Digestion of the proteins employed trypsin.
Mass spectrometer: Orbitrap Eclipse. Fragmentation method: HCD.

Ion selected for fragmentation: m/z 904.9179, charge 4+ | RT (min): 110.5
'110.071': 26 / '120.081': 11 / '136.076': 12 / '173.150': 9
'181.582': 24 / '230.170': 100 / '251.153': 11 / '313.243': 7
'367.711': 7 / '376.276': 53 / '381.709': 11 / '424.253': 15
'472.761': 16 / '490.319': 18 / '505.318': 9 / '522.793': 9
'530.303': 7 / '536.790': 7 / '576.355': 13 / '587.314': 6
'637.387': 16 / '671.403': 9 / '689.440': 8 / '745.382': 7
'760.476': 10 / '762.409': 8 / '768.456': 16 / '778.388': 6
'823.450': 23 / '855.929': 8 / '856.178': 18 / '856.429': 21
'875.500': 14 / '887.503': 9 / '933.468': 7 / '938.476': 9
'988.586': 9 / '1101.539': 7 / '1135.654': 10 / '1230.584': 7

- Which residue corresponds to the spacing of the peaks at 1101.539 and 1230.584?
  Peak-to-peak difference 129.045; matches glutamate (E), residue mass 129.043.

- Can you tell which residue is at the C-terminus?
  K = lysine.

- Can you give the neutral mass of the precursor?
  By the relation M = (m/z − 1.00728) × 4, M is 3615.642 Da.

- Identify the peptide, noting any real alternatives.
    (tmt)-RDFNIS(ph)QES(ph)GLDYK(tmt)DEYDGEFNK(tmt), fairly confident, 90%
  (tmt)-RDFNIS(ph)QESGLDY(ph)K(tmt)DEYDGEFNK(tmt), doubtful, 5%
The peaks do not settle the modification site.

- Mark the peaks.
  immonium F 120.08
immonium Y 136.08
cleaved tag 230.17
b2++ 251.15
y1+ 376.28
b4++ 381.71
b6-H3PO4++ 472.76
y2+ 490.32
b7-H3PO4++ 536.79
y3+ 637.39
b4-NH3+ 745.38
b4+ 762.41
y5+ 823.45
b5+ 875.50
y11++ 933.47
y6+ 938.48
y7+ 1101.54
y8+ 1230.58

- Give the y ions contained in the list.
  y1, y2, y3, y5, y6, y7, y8 and y11.